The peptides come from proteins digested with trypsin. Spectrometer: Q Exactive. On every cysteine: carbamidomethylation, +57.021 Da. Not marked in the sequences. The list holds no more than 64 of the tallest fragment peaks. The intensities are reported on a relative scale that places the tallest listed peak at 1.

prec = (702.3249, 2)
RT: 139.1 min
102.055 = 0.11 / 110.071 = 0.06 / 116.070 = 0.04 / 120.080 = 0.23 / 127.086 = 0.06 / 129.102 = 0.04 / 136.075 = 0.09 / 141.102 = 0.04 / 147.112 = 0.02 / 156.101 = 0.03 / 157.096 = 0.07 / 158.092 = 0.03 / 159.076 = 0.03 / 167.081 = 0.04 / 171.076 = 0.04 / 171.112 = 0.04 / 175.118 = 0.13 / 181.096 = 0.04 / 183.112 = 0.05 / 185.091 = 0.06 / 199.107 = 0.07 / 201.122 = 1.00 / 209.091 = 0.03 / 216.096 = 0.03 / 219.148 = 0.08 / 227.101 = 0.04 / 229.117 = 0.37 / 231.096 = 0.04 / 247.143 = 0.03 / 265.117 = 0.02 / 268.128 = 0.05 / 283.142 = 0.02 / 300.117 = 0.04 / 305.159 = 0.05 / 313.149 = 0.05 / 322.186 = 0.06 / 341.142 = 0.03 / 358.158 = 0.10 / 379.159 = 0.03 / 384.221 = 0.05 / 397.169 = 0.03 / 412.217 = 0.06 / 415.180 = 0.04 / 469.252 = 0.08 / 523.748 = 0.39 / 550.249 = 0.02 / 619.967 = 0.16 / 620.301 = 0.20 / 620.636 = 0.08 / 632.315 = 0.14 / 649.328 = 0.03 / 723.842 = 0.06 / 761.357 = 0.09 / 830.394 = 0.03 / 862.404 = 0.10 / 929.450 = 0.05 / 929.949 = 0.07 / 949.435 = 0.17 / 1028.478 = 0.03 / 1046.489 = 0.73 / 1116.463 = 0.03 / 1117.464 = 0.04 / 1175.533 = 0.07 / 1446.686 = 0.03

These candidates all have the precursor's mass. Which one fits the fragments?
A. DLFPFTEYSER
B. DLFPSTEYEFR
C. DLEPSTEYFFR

C, peptide DLEPSTEYFFR. The number of matched b and y ions is 5 for A, 5 for B and 12 for C.

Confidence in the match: 0.99
Ion assignments:
  102.055 immonium E
  120.080 immonium F
  136.075 immonium Y
  157.096 internal PS-CO
  158.092 y1-NH3
  167.081 internal PS-H2O
  175.118 y1
  185.091 internal PS
  199.107 internal EP-CO
  201.122 a2
  209.091 internal EP-H2O
  227.101 internal EP
  229.117 b2
  231.096 internal TE
  305.159 y2-NH3
  322.186 y2
  358.158 b3
  415.180 internal EPST
  469.252 y3
  523.748 y8^2
  632.315 y4
  761.357 y5
  862.404 y6
  949.435 y7
  1028.478 y8-H2O
  1046.489 y8
  1175.533 y9